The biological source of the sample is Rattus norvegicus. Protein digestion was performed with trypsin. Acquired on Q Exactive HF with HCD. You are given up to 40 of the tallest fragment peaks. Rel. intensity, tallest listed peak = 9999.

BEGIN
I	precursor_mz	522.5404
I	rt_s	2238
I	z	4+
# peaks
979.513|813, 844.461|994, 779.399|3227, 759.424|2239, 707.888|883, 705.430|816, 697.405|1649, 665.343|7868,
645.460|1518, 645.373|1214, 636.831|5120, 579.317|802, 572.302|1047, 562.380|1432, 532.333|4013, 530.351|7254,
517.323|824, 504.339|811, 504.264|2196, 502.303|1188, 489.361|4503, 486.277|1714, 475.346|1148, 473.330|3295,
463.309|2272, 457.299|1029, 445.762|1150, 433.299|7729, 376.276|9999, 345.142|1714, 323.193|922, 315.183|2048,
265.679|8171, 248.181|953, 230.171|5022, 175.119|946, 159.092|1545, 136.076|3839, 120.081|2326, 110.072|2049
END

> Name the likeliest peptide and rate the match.
(tmt)-NRPSSISWDGLDPGK(tmt) [99%]

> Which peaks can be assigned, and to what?
376.276 is y(1) | 433.299 is y(2) | 530.351 is y(3) | 265.679 is y(3)²⁺ | 645.373 is y(4) | 323.193 is y(4)²⁺ | 486.277 is b(7)²⁺ | 579.317 is b(8)²⁺ | 636.831 is b(9)²⁺ | 665.343 is b(10)²⁺ | 779.399 is b(12)²⁺ | 159.092 is imm(W) | 230.171 is intact tag

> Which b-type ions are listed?
b7, b8, b9, b10 and b12.

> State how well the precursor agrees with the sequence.
Calculated m/z 522.5376 implies an error of +5.4 ppm.

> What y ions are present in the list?
y1, y2, y3 and y4.